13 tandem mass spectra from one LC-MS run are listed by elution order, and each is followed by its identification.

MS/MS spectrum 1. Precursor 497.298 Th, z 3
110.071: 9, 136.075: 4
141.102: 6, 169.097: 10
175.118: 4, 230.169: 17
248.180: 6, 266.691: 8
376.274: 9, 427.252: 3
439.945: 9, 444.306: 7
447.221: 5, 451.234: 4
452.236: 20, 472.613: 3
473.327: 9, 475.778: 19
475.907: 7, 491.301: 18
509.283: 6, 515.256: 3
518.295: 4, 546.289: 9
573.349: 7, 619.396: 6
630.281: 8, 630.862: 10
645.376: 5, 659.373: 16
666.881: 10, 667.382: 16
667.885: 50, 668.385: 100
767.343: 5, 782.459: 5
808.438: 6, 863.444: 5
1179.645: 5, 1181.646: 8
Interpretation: (tmt)-DEEGK(tmt)PK(tmt) (90%)
Fragment matches: 230.17 = whole tag, 376.27 = y1, 444.31 = y4++, 473.33 = y2, 509.28 = b5++, 573.35 = y6++

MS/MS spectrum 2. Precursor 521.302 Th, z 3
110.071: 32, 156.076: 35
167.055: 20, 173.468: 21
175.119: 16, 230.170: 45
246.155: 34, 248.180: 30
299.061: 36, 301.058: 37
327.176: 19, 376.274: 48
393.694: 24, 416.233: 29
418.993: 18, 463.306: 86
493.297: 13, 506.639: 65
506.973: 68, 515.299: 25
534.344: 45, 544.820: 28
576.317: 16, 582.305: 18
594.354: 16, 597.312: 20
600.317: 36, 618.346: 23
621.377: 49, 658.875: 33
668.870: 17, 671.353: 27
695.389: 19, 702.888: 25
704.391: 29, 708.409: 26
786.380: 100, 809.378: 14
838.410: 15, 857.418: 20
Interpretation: (tmt)-K(tmt)TEEAAVEAR (90%)
Fragment matches: 175.12 = y1, 230.17 = whole tag, 246.16 = y2, 515.30 = parent-H2O+++, 544.82 = b6++, 594.35 = b7++, 658.88 = b8++

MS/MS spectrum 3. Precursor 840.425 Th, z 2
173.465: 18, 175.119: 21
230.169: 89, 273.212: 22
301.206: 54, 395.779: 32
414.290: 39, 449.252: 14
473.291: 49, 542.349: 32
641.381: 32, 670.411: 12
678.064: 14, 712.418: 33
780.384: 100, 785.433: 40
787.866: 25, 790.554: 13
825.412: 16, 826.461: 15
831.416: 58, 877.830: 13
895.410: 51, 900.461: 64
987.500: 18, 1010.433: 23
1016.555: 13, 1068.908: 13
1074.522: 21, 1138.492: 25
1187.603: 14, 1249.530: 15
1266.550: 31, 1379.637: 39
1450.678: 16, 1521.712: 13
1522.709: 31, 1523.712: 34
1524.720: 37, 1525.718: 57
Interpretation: (tmt)-ALQQDDSSLSSSGR (99%)
Fragment matches: 175.12 = y1, 230.17 = whole tag, 273.21 = a1, 301.21 = b1, 414.29 = b2, 542.35 = b3, 670.41 = b4, 780.38 = y8, 785.43 = b5, 831.42 = parent-H2O++, 895.41 = y9, 900.46 = b6, 987.50 = b7, 1010.43 = y10, 1074.52 = b8, 1138.49 = y11, 1187.60 = b9, 1249.53 = y12-NH3, 1266.55 = y12, 1379.64 = y13

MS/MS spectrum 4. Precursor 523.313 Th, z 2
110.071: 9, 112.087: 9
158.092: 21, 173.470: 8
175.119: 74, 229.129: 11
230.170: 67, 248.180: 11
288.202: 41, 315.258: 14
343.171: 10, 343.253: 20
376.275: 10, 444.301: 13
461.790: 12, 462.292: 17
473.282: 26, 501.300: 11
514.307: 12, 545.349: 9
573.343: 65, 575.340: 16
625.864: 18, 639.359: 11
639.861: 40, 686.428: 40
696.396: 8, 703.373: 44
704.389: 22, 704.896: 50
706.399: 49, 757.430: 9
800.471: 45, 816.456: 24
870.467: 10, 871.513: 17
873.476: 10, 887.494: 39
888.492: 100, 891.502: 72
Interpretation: (tmt)-LTELNAR (99%)
Fragment matches: 112.09 = imm. R-NH3, 158.09 = y1-NH3, 175.12 = y1, 229.13 = y2-NH3, 230.17 = whole tag, 315.26 = a1, 343.17 = y3-NH3, 343.25 = b1, 444.30 = b2, 473.28 = y4, 514.31 = parent-H2O++, 545.35 = a3, 573.34 = b3, 686.43 = b4, 703.37 = y6, 800.47 = b5, 871.51 = b6

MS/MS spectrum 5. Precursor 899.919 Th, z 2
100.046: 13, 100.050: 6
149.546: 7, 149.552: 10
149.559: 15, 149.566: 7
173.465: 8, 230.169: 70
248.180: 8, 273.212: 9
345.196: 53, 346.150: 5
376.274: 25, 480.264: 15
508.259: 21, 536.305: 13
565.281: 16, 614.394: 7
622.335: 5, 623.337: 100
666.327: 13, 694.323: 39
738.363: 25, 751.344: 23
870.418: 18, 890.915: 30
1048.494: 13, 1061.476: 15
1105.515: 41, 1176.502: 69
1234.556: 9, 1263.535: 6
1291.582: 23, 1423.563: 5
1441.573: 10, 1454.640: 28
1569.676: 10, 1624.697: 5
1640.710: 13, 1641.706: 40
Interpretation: (tmt)-DYGEGFYDSC(cam)K(tmt) (99%)
Fragment matches: 230.17 = whole tag, 345.20 = b1, 376.27 = y1, 480.26 = a2, 508.26 = b2, 536.31 = y2, 565.28 = b3, 623.34 = y3, 666.33 = a4, 694.32 = b4, 738.36 = y4, 751.34 = b5, 890.92 = parent-H2O++, 1048.49 = y6, 1061.48 = b7, 1105.52 = y7, 1176.50 = b8, 1234.56 = y8, 1263.54 = b9, 1291.58 = y9, 1423.56 = b10, 1454.64 = y10

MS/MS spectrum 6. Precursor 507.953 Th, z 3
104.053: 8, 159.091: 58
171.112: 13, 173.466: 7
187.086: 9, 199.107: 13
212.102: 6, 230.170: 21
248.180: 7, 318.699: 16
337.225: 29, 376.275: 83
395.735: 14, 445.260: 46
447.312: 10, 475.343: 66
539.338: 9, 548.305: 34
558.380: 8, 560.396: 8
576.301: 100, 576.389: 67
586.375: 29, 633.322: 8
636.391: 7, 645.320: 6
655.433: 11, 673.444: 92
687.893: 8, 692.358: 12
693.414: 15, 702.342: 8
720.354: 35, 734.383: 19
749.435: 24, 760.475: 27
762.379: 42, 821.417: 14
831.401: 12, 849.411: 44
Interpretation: (tmt)-TNMWSPTVK(tmt) (99%)
Fragment matches: 104.05 = imm. M, 159.09 = imm. W, 171.11 = int. PT-CO, 199.11 = int. PT, 230.17 = whole tag, 337.23 = y4++, 376.28 = y1, 445.26 = b2, 475.34 = y2, 548.31 = a3, 558.38 = y3-H2O, 576.30 = b3, 576.39 = y3, 655.43 = y4-H2O, 673.44 = y4, 734.38 = a4, 760.48 = y5, 762.38 = b4, 821.42 = a5, 831.40 = b5-H2O, 849.41 = b5

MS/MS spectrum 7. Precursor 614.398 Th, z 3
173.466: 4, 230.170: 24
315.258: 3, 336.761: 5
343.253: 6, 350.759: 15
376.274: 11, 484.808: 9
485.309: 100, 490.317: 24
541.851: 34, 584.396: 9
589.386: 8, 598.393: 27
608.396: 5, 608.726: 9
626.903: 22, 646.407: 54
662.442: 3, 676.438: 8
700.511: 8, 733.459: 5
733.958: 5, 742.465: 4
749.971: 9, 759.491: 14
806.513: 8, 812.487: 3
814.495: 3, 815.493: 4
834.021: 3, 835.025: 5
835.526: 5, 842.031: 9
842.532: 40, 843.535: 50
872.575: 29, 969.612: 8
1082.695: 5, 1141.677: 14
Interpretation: (tmt)-LK(tmt)PGDLIGVNK(tmt) (99%)
Fragment matches: 230.17 = whole tag, 315.26 = a1, 343.25 = b1, 350.76 = b2++, 376.27 = y1, 485.31 = b5++, 490.32 = y2, 541.85 = b6++, 589.39 = y3, 598.39 = b7++, 608.40 = parent-H2O+++, 608.73 = parent-NH3+++, 626.90 = b8++, 646.41 = y4, 676.44 = b9++, 700.51 = b2, 733.46 = b10++, 733.96 = b10++ iso1, 742.47 = y5-NH3, 749.97 = y10++, 759.49 = y5, 872.58 = y6, 969.61 = b5, 1082.70 = b6, 1141.68 = y9

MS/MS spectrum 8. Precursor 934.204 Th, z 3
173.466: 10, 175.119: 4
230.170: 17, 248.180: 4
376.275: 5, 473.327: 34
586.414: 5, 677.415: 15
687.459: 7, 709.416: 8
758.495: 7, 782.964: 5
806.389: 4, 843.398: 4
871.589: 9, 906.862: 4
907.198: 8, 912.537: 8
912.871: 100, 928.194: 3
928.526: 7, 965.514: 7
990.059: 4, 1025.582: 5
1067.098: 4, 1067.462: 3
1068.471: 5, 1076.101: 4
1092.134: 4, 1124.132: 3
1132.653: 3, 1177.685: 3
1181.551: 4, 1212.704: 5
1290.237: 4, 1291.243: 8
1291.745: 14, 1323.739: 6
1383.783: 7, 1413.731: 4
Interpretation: (tmt)-M(ox)AGLGSGLQK(tmt)PNWDLATLPK(tmt) (90%)
Fragment matches: 230.17 = whole tag, 376.28 = y1, 473.33 = y2, 586.41 = y3, 687.46 = y4, 709.42 = b10++, 758.50 = y5, 871.59 = y6, 912.87 = parent-CH4SO+++, 928.19 = parent-H2O+++, 928.53 = parent-NH3+++, 965.51 = b14++, 1092.13 = y16++, 1212.70 = y19++, 1383.78 = y10

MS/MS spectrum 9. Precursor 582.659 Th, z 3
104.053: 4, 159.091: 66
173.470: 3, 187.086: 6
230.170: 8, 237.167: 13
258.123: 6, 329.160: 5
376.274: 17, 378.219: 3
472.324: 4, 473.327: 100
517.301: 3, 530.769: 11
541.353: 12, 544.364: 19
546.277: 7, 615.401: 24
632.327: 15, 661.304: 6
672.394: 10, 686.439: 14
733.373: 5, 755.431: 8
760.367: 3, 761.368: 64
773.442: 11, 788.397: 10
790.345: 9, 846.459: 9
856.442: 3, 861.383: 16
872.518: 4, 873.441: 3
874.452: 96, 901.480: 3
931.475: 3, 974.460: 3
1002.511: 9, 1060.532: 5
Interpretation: (tmt)-GVMDEIWAAAPK(tmt) (99%)
Fragment matches: 104.05 = imm. M, 159.09 = imm. W, 230.17 = whole tag, 237.17 = y2++, 258.12 = int. WA, 329.16 = int. WAA, 376.27 = y1, 473.33 = y2, 517.30 = b3, 544.36 = y3, 615.40 = y4, 632.33 = b4, 686.44 = y5, 733.37 = a5, 761.37 = b5, 846.46 = a6, 856.44 = b6-H2O, 872.52 = y6, 874.45 = b6, 1060.53 = b7
Looks chimeric with: (tmt)-TPLMTLAEDQGWR (3+), giving 541.35 = b3, 546.28 = y4, 661.30 = y5, 672.39 = b4, 773.44 = b5, 790.35 = y6, 861.38 = y7, 974.46 = y8

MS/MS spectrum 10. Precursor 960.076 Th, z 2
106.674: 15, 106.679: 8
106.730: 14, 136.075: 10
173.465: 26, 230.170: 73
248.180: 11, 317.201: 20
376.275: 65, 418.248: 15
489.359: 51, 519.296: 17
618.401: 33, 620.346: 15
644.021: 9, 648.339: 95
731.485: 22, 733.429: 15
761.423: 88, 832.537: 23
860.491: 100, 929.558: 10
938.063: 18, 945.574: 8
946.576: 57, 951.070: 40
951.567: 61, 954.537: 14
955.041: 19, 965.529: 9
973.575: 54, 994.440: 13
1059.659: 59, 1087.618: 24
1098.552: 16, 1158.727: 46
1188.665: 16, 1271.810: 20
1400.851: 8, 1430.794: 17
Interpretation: (tmt)-STTEIVINTLELK(tmt) (99%)
Fragment matches: 230.17 = whole tag, 317.20 = b1, 376.28 = y1, 418.25 = b2, 489.36 = y2, 519.30 = b3, 618.40 = y3, 620.35 = a4, 648.34 = b4, 731.49 = y4, 733.43 = a5, 761.42 = b5, 832.54 = y5, 860.49 = b6, 945.57 = a7, 946.58 = y6, 951.07 = parent-H2O++, 951.57 = parent-NH3++, 973.58 = b7, 1059.66 = y7, 1087.62 = b8, 1158.73 = y8, 1188.67 = b9, 1271.81 = y9, 1400.85 = y10, 1430.79 = b11

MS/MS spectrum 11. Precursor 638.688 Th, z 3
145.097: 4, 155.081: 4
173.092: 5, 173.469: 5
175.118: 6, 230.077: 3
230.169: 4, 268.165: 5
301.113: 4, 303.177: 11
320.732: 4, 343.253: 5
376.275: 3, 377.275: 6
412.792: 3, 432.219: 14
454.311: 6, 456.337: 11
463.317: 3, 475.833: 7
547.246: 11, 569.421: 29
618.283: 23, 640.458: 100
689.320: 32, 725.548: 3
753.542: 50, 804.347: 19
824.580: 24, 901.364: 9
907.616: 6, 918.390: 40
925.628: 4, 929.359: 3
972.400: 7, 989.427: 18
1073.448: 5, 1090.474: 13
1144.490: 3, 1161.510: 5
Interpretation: (tmt)-ILLALATANDAADEQR (99%)
Fragment matches: 145.10 = int. AT-CO, 155.08 = int. AT-H2O, 173.09 = int. AT, 175.12 = y1, 230.08 = int. ND, 230.17 = whole tag, 301.11 = int. AND, 303.18 = y2, 343.25 = b1, 432.22 = y3, 456.34 = b2, 547.25 = y4, 569.42 = b3, 618.28 = y5, 640.46 = b4, 689.32 = y6, 725.55 = a5, 753.54 = b5, 804.35 = y7, 824.58 = b6, 901.36 = y8-NH3, 907.62 = b7-H2O, 918.39 = y8, 925.63 = b7, 972.40 = y9-NH3, 989.43 = y9, 1073.45 = y10-NH3, 1090.47 = y10, 1144.49 = y11-NH3, 1161.51 = y11

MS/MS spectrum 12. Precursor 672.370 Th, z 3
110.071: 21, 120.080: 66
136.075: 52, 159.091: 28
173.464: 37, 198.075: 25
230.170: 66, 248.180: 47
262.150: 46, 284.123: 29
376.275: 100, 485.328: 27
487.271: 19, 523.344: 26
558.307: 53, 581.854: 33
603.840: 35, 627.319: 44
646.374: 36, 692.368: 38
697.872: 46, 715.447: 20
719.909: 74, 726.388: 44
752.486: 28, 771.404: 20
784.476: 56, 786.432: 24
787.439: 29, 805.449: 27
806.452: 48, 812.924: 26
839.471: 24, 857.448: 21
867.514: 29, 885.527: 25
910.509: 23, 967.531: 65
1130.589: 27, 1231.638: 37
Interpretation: (tmt)-AADALITYGALVLHDSR (90%)
Fragment matches: 110.07 = imm. H, 136.08 = imm. Y, 230.17 = whole tag, 262.15 = y2, 487.27 = b3, 558.31 = b4, 627.32 = y5, 726.39 = y6, 784.48 = b6, 839.47 = y7, 867.51 = b7-H2O, 885.53 = b7, 910.51 = y8, 967.53 = y9, 1130.59 = y10, 1231.64 = y11

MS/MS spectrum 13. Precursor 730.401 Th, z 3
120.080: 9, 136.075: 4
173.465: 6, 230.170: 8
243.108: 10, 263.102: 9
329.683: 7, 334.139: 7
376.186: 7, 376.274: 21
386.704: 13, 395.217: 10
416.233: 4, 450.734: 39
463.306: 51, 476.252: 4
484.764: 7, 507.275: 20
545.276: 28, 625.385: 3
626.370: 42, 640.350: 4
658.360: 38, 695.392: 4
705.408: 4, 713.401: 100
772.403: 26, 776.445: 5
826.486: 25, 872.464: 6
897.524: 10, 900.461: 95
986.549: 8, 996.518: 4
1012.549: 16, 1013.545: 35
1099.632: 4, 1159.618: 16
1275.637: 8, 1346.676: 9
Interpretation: (tmt)-GIPGAVFDIWQASANGK(tmt) (90%)
Fragment matches: 120.08 = imm. F, 230.17 = whole tag, 376.27 = y1, 625.39 = b5, 705.41 = y5, 776.45 = y6, 986.55 = b8, 1099.63 = b9

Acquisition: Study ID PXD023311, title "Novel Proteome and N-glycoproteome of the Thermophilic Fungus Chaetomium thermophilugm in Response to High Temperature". organism=Thermochaetoides thermophila. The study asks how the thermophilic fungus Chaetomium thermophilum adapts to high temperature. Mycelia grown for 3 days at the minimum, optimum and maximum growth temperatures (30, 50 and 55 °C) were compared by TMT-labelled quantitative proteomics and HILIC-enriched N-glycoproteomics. Sample details: strain: CGMCC 3.17990; material: mycelium; medium: CCM medium; time: 3 days growth; temperature: 30, 50 and 55 °C mixed in one TMT set; fraction: 6. enzyme=trypsin. Spectra were recorded on Q Exactive Plus using HCD fragmentation.